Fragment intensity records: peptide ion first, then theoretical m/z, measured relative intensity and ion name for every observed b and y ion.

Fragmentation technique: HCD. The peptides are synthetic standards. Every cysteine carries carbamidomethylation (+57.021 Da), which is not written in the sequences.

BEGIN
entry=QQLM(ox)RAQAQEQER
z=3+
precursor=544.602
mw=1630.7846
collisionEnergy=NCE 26
| mz | rel_int | label |
| :--- | :--- | :--- |
| 175.12 | 91 | y1 |
| 257.12 | 71 | b2 |
| 304.16 | 65 | y2 |
| 345.16 | 44 | y5++ |
| 372.69 | 166 | b6++ |
| 380.68 | 82 | y6++ |
| 432.22 | 202 | y3 |
| 472.24 | 72 | b8++ |
| 536.27 | 75 | b9++ |
| 558.28 | 407 | y9++ |
| 561.26 | 369 | y4 |
| 631.80 | 591 | y10++ |
| 688.34 | 999 | y11++ |
| 689.32 | 459 | y5 |
| 752.37 | 96 | y12++ |
| 760.36 | 372 | y6 |
| 888.42 | 76 | y7 |
| 959.45 | 27 | y8 |
END

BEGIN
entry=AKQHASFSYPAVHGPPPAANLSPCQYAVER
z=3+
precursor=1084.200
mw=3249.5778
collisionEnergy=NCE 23
| mz | rel_int | label |
| :--- | :--- | :--- |
| 175.12 | 170 | y1 |
| 200.14 | 117 | b2 |
| 465.26 | 174 | b4 |
| 536.29 | 302 | b5 |
| 623.33 | 109 | b6 |
| 712.86 | 166 | b13++ |
| 741.37 | 327 | b14++ |
| 836.91 | 140 | y15++ |
| 838.42 | 150 | b16++ |
| 857.43 | 126 | b8 |
| 885.44 | 999 | y16++ |
| 913.95 | 739 | y17++ |
| 922.47 | 103 | b18++ |
| 982.48 | 539 | y18++ |
| 1020.49 | 229 | b9 |
| 1022.47 | 432 | y8 |
| 1109.50 | 268 | y9 |
| 1115.06 | 245 | b22++ |
| 1116.05 | 533 | y21++ |
| 1197.59 | 227 | y22++ |
| 1241.10 | 291 | y23++ |
| 1287.65 | 170 | b12 |
| 1314.64 | 175 | y24++ |
| 1358.15 | 649 | y25++ |
| 1393.67 | 539 | y26++ |
| 1424.68 | 428 | b27++ |
| 1424.71 | 428 | b13 |
| 1462.20 | 296 | y27++ |
| 1481.73 | 250 | b14 |
| 1672.81 | 178 | y15 |
| 1769.86 | 126 | y16 |
| 1826.89 | 178 | y17 |
END

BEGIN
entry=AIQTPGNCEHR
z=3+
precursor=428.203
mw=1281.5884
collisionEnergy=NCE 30
| mz | rel_int | label |
| :--- | :--- | :--- |
| 156.59 | 4 | y2++ |
| 175.12 | 164 | y1 |
| 185.13 | 125 | b2 |
| 301.13 | 9 | y4++ |
| 312.18 | 158 | y2 |
| 313.19 | 53 | b3 |
| 358.15 | 31 | y5++ |
| 386.66 | 98 | y6++ |
| 414.23 | 5 | b4 |
| 435.19 | 999 | y7++ |
| 441.22 | 65 | y3 |
| 485.71 | 144 | y8++ |
| 601.25 | 108 | y4 |
| 715.29 | 83 | y5 |
| 772.32 | 274 | y6 |
| 869.37 | 539 | y7 |
| 970.42 | 8 | y8 |
END